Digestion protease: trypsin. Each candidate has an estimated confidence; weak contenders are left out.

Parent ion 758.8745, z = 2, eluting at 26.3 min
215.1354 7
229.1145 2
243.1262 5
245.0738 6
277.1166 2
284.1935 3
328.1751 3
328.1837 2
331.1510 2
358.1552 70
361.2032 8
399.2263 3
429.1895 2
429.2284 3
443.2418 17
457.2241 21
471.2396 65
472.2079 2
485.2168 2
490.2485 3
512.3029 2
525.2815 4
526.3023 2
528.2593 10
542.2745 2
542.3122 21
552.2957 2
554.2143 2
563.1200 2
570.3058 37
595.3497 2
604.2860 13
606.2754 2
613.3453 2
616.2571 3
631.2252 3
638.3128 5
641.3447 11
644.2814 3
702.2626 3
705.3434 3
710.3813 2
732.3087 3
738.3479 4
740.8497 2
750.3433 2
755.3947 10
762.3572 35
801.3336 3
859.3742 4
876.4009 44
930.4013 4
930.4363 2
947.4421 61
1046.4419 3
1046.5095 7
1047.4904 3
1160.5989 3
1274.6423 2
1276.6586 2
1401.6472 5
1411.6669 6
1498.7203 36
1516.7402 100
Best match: IEDLVANGTNEDVK - very high
Modifications: none; Mass error: -4.8 ppm; Bond coverage: 10 of 13; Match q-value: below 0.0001; Observed mass: 1515.734 Da; Stretches of unproven order: I1-E2, D12-K14
Labelled peaks:
215.1354 7 a2
229.1145 2 internal DL
243.1262 5 ?
245.0738 6 internal ED
277.1166 2 ?
284.1935 3 internal LVA
328.1751 3 ?
328.1837 2 internal DLV
331.1510 2 ?
358.1552 70 b3
361.2032 8 y3
399.2263 3 ?
429.1895 2 ?
429.2284 3 ?
443.2418 17 ?
457.2241 21 internal EDLV
471.2396 65 b4
472.2079 2 ?
485.2168 2 ?
490.2485 3 y4
512.3029 2 ?
525.2815 4 ?
526.3023 2 ?
528.2593 10 ?
542.2745 2 ?
542.3122 21 a5
552.2957 2 b5-H2O
554.2143 2 ?
563.1200 2 ?
570.3058 37 b5
595.3497 2 ?
604.2860 13 y5
606.2754 2 ?
613.3453 2 ?
616.2571 3 ?
631.2252 3 ?
638.3128 5 ?
641.3447 11 b6
644.2814 3 ?
702.2626 3 ?
705.3434 3 y6
710.3813 2 ?
732.3087 3 ?
738.3479 4 b7-NH3
740.8497 2 ?
750.3433 2 ?
755.3947 10 b7
762.3572 35 y7
801.3336 3 ?
859.3742 4 y8-NH3
876.4009 44 y8
930.4013 4 y9-NH3
930.4363 2 ?
947.4421 61 y9
1046.4419 3 ?
1046.5095 7 y10
1047.4904 3 ?
1160.5989 3 ?
1274.6423 2 y12
1276.6586 2 ?
1401.6472 5 ?
1411.6669 6 ?
1498.7203 36 ?
1516.7402 100 precursor